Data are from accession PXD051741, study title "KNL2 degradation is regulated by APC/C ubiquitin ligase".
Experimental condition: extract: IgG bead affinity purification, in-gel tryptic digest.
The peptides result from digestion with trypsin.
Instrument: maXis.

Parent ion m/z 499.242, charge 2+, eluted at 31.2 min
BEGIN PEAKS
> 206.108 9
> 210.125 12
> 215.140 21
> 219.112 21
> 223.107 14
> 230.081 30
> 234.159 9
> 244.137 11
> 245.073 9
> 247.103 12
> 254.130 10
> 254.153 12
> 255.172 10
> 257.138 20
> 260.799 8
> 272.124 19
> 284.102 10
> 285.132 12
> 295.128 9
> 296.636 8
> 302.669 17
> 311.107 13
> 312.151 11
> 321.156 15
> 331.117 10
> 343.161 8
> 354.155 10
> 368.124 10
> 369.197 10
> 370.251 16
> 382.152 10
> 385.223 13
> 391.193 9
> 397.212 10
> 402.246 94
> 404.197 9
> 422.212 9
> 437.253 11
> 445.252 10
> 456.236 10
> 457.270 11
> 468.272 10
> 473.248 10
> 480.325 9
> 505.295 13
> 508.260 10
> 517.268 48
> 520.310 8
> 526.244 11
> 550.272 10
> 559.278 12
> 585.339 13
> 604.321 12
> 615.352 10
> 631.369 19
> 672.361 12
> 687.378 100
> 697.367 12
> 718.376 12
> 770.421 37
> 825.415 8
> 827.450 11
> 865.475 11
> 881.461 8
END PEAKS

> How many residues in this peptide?
The peptide is 9 residues long.

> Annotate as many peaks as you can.
311.11 [b2], 343.16 [int GIDG], 368.12 [b3], 385.22 [y4-NH3], 402.25 [y4], 517.27 [y5], 687.38 [y7]

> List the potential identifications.
YM[Oxidation]GIDGLGR, near certain, 98%

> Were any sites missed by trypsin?
It has none.

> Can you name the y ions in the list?
y4, y5 and y7.

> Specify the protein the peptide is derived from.
AP-4 complex subunit epsilon (At1g31730, Q8L7A9), residues 343 to 351 (other genes whose proteins hold it: 2).